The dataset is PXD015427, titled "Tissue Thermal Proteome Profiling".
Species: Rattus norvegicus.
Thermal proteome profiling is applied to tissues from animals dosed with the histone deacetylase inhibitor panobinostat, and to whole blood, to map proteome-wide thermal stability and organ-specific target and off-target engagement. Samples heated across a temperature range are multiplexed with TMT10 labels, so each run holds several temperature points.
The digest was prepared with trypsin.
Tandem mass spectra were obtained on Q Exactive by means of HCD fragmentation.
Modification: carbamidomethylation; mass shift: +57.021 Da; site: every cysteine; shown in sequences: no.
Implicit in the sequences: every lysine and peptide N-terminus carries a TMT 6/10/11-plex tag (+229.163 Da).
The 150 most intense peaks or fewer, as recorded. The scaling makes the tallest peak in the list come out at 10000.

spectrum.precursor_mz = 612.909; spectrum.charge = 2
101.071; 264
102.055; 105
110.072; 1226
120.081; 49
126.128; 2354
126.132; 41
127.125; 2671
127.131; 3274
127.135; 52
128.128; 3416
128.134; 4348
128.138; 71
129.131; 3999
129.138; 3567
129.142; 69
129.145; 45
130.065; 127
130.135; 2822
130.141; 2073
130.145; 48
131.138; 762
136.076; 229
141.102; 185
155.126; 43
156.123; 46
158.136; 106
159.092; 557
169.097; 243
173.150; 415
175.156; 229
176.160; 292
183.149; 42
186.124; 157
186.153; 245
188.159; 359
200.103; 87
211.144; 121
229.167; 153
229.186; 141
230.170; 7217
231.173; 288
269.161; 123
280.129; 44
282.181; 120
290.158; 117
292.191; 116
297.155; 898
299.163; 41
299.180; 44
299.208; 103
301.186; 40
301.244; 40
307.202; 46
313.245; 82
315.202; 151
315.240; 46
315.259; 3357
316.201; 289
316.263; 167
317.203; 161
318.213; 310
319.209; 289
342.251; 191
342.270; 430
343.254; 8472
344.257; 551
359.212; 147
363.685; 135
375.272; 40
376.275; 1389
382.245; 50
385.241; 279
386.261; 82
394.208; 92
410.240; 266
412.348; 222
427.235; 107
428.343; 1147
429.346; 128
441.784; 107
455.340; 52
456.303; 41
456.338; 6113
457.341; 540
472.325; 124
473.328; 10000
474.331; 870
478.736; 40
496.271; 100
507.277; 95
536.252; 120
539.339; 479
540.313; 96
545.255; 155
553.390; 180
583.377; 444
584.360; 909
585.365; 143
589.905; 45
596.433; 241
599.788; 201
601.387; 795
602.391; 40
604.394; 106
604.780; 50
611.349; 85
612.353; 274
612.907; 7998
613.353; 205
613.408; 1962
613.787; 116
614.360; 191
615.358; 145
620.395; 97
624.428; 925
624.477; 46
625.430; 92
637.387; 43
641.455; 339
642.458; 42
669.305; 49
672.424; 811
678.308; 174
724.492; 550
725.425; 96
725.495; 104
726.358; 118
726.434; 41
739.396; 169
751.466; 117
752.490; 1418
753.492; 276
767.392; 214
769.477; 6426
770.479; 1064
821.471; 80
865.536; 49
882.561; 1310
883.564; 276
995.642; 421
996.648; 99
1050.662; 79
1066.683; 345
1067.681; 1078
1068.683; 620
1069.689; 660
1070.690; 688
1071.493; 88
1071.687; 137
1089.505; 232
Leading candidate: LLPAQPK
Conf.: 99%
Mods: only the fixed ones; Elemental formula: C52[13C]8H103N11[15N]2O13; Matched intensity: 86%; Bond coverage: 6 of 6; Protein: WD repeat-containing protein 43 (Wdr43, G3V920); Organism: Rattus norvegicus; Observed mass: 1223.803 Da; Order taken from the database: none
Peak identities:
- y(2), 473.328
- b(1), 343.254
- prec 2+, 612.907
- tag ion, 230.170
- y(5), 769.477
- b(2), 456.338
- reporter, 128.134
- reporter, 129.131
- reporter, 129.138
- reporter, 128.128
- a(1), 315.259
- reporter, 127.131
- reporter, 130.135
- reporter, 127.125
- reporter, 126.128
- reporter, 130.141
- prec 2+ M+1, 613.408
- b(5), 752.490
- y(1), 376.275
- y(6), 882.561
- a(2), 428.343
- y(5) M+1, 770.479
- b(4), 624.428
- y(3)-NH3, 584.360
- internal PAQ, 297.155
- y(2) M+1, 474.331
- y(4), 672.424
- y(3), 601.387
- reporter, 131.138
- b(1) M+1, 344.257
- a(5), 724.492
- b(2) M+1, 457.341
- y(3)-H2O, 583.377
- tag ion M+1, 231.173
- y(5) 2+, 385.241
- y(6) M+1, 883.564
- b(5) M+1, 753.492
- internal LPAQ, 410.240
- imm(Q), 101.071
- internal PA, 169.097
- a(4), 596.433
- internal PA-CO, 141.102
- b(3), 553.390
- a(1) M+1, 316.263
- y(3)-NH3 M+1, 585.365
- a(2) M+1, 429.346
- internal LP, 211.144
- internal LPA, 282.181
- y(6) 2+, 441.784
- prec-NH3 2+, 604.394
- a(5) M+1, 725.495
- b(4) M+1, 625.430
- internal PAQP, 394.208
- internal AQ, 200.103
- reporter, 128.138
- reporter, 129.142
- reporter, 127.135
- y(6)-NH3, 865.536
- reporter, 130.145
- reporter, 129.145
- internal LP-CO, 183.149
- y(2)-NH3, 456.303
- reporter, 126.132
- y(3) M+1, 602.391